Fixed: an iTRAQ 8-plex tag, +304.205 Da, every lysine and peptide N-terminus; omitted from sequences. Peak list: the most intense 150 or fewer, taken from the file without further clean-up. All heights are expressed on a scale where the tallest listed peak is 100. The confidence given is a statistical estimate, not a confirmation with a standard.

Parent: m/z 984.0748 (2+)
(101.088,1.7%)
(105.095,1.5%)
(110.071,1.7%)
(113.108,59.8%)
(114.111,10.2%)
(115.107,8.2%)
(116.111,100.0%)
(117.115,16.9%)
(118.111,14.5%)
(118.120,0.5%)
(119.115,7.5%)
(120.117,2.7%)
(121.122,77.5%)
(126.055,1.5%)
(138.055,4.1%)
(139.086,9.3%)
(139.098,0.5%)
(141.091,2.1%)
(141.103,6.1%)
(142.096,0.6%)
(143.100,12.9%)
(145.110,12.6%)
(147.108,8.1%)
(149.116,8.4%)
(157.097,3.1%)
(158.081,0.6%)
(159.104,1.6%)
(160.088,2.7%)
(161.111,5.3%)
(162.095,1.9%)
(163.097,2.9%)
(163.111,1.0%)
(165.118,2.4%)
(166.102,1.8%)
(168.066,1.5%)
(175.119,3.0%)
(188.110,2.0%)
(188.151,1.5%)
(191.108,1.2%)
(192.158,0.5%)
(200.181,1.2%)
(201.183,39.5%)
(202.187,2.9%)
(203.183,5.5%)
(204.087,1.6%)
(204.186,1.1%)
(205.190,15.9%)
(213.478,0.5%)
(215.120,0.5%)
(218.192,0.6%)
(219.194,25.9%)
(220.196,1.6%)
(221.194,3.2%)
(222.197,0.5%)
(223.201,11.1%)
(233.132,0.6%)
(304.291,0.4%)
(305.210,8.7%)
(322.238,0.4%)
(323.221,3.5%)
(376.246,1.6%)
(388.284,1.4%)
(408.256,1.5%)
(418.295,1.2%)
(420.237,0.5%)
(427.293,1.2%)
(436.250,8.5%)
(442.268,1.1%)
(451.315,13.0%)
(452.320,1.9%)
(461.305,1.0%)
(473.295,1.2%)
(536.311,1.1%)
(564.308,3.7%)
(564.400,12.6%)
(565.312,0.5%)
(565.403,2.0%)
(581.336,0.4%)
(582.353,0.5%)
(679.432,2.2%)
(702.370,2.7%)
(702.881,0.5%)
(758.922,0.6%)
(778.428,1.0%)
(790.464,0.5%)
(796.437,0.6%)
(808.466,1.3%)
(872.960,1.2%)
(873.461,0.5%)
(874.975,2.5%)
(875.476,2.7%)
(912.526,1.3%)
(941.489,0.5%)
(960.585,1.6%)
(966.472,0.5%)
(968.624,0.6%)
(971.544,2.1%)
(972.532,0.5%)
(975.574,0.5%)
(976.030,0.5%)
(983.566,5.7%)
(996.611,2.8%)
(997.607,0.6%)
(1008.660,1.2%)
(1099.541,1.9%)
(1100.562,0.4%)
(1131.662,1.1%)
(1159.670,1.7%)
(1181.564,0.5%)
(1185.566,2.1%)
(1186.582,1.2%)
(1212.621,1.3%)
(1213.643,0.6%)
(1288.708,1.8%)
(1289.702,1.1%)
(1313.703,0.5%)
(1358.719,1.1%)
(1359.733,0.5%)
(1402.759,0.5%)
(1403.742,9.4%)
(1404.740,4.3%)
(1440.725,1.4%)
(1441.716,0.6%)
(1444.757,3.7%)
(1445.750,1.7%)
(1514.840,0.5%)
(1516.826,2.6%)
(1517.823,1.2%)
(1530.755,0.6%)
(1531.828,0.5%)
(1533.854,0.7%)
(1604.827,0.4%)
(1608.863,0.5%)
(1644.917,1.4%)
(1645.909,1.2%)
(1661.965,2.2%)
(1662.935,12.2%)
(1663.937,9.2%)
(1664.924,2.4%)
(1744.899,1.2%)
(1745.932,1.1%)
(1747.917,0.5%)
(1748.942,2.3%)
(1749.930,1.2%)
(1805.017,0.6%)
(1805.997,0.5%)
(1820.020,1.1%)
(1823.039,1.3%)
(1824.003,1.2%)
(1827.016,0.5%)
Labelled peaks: {"451.315": "y1+ +K", "564.400": "y2+ +I", "679.432": "y3+ +D", "808.466": "y4+ +E", "971.544": "y5+ +Y", "436.250": "b1+ +M", "564.308": "b2+ +Q", "996.611": "b3+ +K", "1159.670": "b4+ +Y", "1288.708": "b5+ +E", "1403.742": "b6+ +D", "702.370": "b6++", "1516.826": "b7+ +I", "758.922": "b7++", "790.464": "y4-H2O+", "1514.840": "y7-NH3+", "408.256": "a1+", "536.311": "a2+", "968.624": "a3+", "305.210": "whole tag", "113.108": "tag reporter", "114.111": "tag reporter", "115.107": "tag reporter", "116.111": "tag reporter", "117.115": "tag reporter", "118.111": "tag reporter", "118.120": "tag reporter", "119.115": "tag reporter", "120.117": "tag reporter", "121.122": "tag reporter", "452.320": "y1+ M+1", "565.312": "b2+ M+1", "565.403": "y2+ M+1", "997.607": "b3+ M+1", "1289.702": "b5+ M+1", "1404.740": "b6+ M+1", "1517.823": "b7+ M+1"}
Proposed peptide: MQKYEDIK (confident)
Calculated mass: 1966.1326 Da; Share of listed intensity explained: 55%; Backbone bonds with an ion: 7 of 7; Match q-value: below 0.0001; Order not shown by the fragments: none

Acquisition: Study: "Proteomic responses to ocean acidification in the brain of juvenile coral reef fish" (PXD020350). This sample is of Acanthochromis polyacanthus origin. Conditions of this sample: material: whole brain; time: juvenile, 5 weeks old; extract: protein, tryptic peptides, SCX fractionated; mixed channels: control and elevated CO2 (short-term, long-term, inter-generational) for sensitive and tolerant parental phenotypes. Proteins were subjected to digestion with trypsin. Instrument used: Q Exactive HF.